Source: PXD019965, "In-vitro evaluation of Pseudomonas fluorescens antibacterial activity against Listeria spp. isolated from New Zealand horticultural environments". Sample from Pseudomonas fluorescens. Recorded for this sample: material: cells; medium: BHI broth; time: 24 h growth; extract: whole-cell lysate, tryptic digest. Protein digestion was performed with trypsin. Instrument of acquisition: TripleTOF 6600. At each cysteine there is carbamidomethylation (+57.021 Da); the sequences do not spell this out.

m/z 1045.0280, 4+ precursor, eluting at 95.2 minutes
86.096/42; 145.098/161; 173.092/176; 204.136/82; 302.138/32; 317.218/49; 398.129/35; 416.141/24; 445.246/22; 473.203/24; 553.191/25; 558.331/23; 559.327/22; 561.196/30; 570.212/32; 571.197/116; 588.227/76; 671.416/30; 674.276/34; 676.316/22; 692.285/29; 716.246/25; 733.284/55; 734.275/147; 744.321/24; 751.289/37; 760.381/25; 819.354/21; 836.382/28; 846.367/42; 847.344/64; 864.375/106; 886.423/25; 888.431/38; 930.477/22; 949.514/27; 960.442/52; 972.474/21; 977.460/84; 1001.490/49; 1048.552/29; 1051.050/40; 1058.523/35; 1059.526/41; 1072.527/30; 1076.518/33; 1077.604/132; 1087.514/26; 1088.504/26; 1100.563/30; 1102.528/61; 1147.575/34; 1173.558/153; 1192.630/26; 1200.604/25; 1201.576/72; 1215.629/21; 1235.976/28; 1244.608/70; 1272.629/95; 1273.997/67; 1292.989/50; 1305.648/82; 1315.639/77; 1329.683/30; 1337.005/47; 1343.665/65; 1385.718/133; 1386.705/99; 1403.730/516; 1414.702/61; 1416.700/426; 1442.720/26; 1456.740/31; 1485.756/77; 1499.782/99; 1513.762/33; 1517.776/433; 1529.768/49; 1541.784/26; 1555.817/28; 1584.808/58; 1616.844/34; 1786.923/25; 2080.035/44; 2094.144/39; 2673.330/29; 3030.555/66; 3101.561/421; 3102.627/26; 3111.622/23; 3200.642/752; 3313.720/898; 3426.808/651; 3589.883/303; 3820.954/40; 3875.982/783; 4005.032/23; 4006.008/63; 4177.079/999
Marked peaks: y2 +GK (204.136), y3 +I (317.218), y9 (1077.604), y10 +D (1192.630), y12 +PN (1403.730), y13 +N (1517.776), y14 +V (1616.844), y16 +VA (1786.923), y20++ (1051.050), y26++ (1414.702), y28 +TT (3030.555), y29 +A (3101.561), y30 +V (3200.642), y31 +I (3313.720), y32 +L (3426.808), y33 +Y (3589.883), y36 +GND (3875.982), y37 +E (4005.032), b2 +TA (173.092), b3 +E (302.138), b5 +GN (473.203), b6 +D (588.227), b7 +Y (751.289), b8 +L (864.375), b9 +I (977.460), b10 +V (1076.518), b11 +A (1147.575), y12-H2O (1385.718), y12-NH3 (1386.705), y13-H2O (1499.782), y27-NH3++ (1456.740), b6-H2O (570.212), b6-NH3 (571.197), b7-H2O (733.284), b7-NH3 (734.275), b8-H2O (846.367), b8-NH3 (847.344), b9-NH3 (960.442), b10-H2O (1058.523), b15-H2O (1584.808), b25-NH3++ (1272.629), a2 (145.098), a8 (836.382), parent (4177.079), internal EGND (416.141), immonium L/I (86.096), b10-H2O isotope (1059.526), y37 isotope (4006.008)
Matches:
  TAEGNDYLIVATTRPETMLGDAAVAVNPNDERYQALIGK | high
PTMs: none
Chemical formula: C180H290N50O62S
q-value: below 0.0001